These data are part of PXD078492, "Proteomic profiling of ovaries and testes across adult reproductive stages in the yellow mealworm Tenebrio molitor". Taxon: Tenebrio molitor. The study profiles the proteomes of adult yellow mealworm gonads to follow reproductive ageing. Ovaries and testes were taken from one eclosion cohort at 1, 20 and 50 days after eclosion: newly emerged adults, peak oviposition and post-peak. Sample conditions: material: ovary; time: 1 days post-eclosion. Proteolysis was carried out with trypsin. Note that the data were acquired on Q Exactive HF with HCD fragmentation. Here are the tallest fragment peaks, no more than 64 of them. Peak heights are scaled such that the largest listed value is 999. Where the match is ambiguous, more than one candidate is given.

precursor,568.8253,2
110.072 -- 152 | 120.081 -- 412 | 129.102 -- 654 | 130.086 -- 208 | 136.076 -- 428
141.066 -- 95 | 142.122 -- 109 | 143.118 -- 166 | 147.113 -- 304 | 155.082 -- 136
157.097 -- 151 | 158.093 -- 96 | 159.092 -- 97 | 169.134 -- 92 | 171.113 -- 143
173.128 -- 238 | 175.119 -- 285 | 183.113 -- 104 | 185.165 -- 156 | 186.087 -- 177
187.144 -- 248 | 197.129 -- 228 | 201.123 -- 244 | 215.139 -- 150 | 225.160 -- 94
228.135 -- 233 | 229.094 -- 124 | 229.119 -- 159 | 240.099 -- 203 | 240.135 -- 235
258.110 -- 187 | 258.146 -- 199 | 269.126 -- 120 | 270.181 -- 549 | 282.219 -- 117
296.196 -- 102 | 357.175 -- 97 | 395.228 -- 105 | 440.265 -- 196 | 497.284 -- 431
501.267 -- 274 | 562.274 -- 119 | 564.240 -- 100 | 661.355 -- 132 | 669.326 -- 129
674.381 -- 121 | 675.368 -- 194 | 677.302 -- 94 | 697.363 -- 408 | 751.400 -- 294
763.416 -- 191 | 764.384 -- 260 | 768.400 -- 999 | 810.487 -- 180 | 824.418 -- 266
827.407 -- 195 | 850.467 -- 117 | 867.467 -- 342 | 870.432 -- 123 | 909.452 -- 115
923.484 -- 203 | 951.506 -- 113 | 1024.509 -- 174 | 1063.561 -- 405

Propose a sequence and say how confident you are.
VGLVAEAGPPAR
Est. probability: 0.99

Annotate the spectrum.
[(768.40, "y8"), (129.10, "a2"), (270.18, "b3"), (497.28, "y5"), (697.36, "y7"), (867.47, "y9"), (175.12, "y1"), (240.10, "int. EAG-H2O"), (440.27, "y4"), (258.11, "int. EAG"), (157.10, "b2"), (158.09, "y1-NH3")]

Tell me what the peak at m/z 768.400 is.
Ion: y8. m/z: 768.400. Corresponds to the last 8 residues (AEAGPPAR), charge 1+.